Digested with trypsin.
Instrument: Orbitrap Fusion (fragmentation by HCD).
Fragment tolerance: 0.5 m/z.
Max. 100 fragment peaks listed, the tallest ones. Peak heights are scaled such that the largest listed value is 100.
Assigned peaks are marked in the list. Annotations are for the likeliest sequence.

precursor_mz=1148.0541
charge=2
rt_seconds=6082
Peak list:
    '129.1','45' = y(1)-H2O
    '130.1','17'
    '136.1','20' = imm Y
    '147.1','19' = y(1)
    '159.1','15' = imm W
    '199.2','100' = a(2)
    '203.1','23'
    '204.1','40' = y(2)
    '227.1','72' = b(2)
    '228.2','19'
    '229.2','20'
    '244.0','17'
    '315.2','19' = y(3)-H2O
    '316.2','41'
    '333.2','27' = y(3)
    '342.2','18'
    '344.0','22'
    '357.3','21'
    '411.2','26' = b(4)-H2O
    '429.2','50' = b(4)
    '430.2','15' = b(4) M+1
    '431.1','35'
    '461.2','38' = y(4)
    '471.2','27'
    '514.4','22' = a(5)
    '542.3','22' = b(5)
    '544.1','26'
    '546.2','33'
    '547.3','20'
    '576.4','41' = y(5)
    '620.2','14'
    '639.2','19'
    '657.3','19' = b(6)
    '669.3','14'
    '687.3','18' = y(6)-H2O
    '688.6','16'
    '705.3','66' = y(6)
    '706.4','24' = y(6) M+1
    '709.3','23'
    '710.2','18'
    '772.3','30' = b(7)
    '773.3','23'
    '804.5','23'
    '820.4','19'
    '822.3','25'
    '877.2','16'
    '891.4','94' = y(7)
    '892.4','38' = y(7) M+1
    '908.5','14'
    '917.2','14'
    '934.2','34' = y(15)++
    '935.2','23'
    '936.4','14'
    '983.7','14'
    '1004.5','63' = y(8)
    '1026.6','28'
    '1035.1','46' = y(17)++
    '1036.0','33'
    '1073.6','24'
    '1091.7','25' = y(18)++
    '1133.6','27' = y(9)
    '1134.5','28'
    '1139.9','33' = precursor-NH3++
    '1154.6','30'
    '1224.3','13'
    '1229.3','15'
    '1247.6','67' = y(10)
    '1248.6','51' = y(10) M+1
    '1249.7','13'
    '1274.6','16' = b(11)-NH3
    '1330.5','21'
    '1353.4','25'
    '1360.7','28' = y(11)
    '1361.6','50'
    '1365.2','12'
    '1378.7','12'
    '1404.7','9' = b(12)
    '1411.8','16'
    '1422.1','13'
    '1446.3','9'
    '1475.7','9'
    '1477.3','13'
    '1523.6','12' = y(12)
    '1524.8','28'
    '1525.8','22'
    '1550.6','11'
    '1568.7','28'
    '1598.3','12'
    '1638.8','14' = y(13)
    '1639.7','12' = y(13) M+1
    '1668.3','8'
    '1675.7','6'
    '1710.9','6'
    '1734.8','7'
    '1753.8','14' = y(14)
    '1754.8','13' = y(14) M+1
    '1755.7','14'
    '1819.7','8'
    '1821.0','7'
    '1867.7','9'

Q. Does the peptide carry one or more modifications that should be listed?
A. No reportable modification.

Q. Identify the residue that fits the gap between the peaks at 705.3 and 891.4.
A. A difference of 186.1 is observed; it matches tryptophan (W), residue mass 186.1.

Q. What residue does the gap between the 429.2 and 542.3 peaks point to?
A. The match is leucine or isoleucine (L/I): gap 113.1, residue mass 113.1.

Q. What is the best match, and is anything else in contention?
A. LLSDLDDYLNELWEDKEGK, almost certain

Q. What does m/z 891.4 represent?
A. At m/z 891.4 the ion is y(7), which denotes the last 7 residues (WEDKEGK), charge 1+.

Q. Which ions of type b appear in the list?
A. b2, b4, b5, b6, b7 and b12.